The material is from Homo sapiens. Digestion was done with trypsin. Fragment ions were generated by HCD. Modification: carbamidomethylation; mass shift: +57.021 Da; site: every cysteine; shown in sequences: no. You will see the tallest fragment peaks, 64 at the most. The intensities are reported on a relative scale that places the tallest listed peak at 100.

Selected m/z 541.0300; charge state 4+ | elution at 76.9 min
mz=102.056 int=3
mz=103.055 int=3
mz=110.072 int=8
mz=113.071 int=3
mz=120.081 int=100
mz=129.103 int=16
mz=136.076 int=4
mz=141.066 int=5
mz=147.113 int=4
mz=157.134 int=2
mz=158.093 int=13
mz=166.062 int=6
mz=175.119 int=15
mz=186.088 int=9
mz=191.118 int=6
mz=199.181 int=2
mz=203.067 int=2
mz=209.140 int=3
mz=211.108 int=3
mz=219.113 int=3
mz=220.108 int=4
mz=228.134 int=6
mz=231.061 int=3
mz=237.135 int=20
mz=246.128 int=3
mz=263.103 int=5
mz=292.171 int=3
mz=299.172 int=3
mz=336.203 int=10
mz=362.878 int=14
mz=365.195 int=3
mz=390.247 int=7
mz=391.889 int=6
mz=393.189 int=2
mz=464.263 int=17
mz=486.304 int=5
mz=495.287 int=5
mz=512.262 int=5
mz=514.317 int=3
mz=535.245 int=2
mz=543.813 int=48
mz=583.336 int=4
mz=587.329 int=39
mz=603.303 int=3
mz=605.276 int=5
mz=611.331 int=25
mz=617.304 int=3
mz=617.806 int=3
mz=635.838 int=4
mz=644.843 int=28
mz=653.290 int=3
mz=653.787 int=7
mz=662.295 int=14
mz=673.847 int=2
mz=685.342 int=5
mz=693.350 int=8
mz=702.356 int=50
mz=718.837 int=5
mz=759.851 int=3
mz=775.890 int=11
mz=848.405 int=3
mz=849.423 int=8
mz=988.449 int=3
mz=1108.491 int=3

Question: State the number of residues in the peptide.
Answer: 18 amino acid residues.

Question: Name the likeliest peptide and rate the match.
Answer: VHVQFFDDSPTRGWVSKR
Est. probability: 99%

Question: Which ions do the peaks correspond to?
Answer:
- 175.12: y1 +R
- 390.25: y3 +SK
- 495.29: y8++
- 543.81: y9++ +P
- 362.88: y9+++
- 587.33: y10++ +S
- 391.89: y10+++
- 644.84: y11++ +D
- 702.36: y12++ +D
- 775.89: y13++ +F
- 849.42: y14++ +F
- 237.14: b2 +VH
- 336.20: b3 +V
- 464.26: b4 +Q
- 611.33: b5 +F
- 988.45: b8 +FDD
- 158.09: y1-NH3
- 635.84: y11-H2O++
- 693.35: y12-H2O++
- 209.14: a2
- 583.34: a5
- 203.07: internal DS
- 228.13: internal VQ
- 231.06: internal DD
- 263.10: internal FD
- 365.20: internal HVQ
- 512.26: internal HVQF
- 110.07: immonium H
- 120.08: immonium F